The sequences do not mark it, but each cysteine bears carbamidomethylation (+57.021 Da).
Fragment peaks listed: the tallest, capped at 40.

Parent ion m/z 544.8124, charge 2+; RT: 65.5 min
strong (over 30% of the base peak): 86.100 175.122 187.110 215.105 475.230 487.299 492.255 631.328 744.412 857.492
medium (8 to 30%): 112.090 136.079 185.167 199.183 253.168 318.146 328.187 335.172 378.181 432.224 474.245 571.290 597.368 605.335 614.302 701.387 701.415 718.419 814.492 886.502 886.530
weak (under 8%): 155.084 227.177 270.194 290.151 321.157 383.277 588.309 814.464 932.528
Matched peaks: y1 175.122, y4 492.255, y8 2+ 487.299, b2 215.105, b3 328.187, b5 597.368, y2-NH3 321.157, y3-NH3 378.181, y4-H2O 474.245, y4-NH3 475.230, y5-NH3 631.328, y6-NH3 744.412, y7-NH3 857.492, a2 187.110, internal IL 227.177, internal LR 270.194, internal PGY 318.146, internal ILR 383.277
Hits:
* DVILRPGYR - 99%
Modifications: none; Formula: C49H81N15O13; Error: -3.3 ppm; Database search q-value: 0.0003; Precursor neutral mass: 1087.610 Da; Order not fixed by the main ion series: L4-R5, P6-Y8

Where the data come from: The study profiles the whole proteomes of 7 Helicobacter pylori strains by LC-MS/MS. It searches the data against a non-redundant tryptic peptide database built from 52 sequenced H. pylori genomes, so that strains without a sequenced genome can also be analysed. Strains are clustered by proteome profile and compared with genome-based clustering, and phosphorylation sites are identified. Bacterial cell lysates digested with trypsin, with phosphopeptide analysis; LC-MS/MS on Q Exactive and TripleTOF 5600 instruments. Conditions of this sample: organism: Helicobacter pylori. The digestion used trypsin.